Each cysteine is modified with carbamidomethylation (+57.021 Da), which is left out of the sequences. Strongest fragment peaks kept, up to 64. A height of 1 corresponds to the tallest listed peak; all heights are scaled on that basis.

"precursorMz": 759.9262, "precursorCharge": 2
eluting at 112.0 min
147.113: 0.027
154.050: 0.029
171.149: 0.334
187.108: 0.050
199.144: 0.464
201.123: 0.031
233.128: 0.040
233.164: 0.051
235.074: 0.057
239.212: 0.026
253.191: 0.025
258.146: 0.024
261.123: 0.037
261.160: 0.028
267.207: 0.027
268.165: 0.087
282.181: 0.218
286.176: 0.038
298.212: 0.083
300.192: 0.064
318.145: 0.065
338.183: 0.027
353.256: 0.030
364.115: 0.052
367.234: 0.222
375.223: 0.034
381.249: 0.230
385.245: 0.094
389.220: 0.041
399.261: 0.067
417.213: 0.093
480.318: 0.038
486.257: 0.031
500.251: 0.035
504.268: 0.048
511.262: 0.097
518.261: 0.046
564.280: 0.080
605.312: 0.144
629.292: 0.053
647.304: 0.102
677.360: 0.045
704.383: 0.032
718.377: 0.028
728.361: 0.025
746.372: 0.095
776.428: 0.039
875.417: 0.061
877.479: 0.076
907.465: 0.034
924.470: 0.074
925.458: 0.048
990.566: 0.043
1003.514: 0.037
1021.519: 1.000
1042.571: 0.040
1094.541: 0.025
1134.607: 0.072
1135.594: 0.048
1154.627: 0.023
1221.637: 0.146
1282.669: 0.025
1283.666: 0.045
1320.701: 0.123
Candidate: VVVSLPYGVTEVEK (prob. 0.99)
Mods: none; Formula: C70H115N15O22; Monoisotopic mass: 1517.8341 Da; Precursor mass error: +2.5 ppm; Precursor neutral mass: 1517.838 Da; Order not fixed by the main ion series: Y7-G8, V12-E13
Peaks accounted for:
147.113: 0.027 (y1)
154.050: 0.029 (none)
171.149: 0.334 (a2)
187.108: 0.050 (internal VS)
199.144: 0.464 (b2)
201.123: 0.031 (internal SL)
233.128: 0.040 (internal PY-28)
233.164: 0.051 (none)
235.074: 0.057 (none)
239.212: 0.026 (none)
253.191: 0.025 (none)
258.146: 0.024 (y2-18)
261.123: 0.037 (internal PY)
261.160: 0.028 (none)
267.207: 0.027 (none)
268.165: 0.087 (internal VVS-18)
282.181: 0.218 (internal VSL-18)
286.176: 0.038 (internal VVS)
298.212: 0.083 (b3)
300.192: 0.064 (internal VSL)
318.145: 0.065 (internal PYG)
338.183: 0.027 (none)
353.256: 0.030 (none)
364.115: 0.052 (none)
367.234: 0.222 (b4-18)
375.223: 0.034 (y3)
381.249: 0.230 (none)
385.245: 0.094 (b4)
389.220: 0.041 (none)
399.261: 0.067 (internal VVSL)
417.213: 0.093 (internal PYGV)
480.318: 0.038 (b5-18)
486.257: 0.031 (y4-18)
500.251: 0.035 (none)
504.268: 0.048 (y4)
511.262: 0.097 (y9^2+)
518.261: 0.046 (internal PYGVT)
564.280: 0.080 (none)
605.312: 0.144 (y5)
629.292: 0.053 (none)
647.304: 0.102 (internal PYGVTE)
677.360: 0.045 (none)
704.383: 0.032 (y6)
718.377: 0.028 (none)
728.361: 0.025 (none)
746.372: 0.095 (none)
776.428: 0.039 (none)
875.417: 0.061 (none)
877.479: 0.076 (none)
907.465: 0.034 (none)
924.470: 0.074 (y8)
925.458: 0.048 (none)
990.566: 0.043 (none)
1003.514: 0.037 (y9-18)
1021.519: 1.000 (y9)
1042.571: 0.040 (none)
1094.541: 0.025 (none)
1134.607: 0.072 (y10)
1135.594: 0.048 (none)
1154.627: 0.023 (none)
1221.637: 0.146 (y11)
1282.669: 0.025 (none)
1283.666: 0.045 (none)
1320.701: 0.123 (y12)

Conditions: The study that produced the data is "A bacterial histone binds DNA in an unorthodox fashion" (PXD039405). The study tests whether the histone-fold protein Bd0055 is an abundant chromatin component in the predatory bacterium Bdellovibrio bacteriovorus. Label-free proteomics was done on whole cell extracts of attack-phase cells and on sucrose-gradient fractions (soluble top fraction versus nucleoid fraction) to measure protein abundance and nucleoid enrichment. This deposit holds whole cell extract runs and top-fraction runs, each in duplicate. Recorded for this sample: organism: Bdellovibrio bacteriovorus; material: cells; extract: whole cell extract; method: Q Exactive, HCD, 120 min gradient. Digested with trypsin. Tandem mass spectra were obtained by HCD.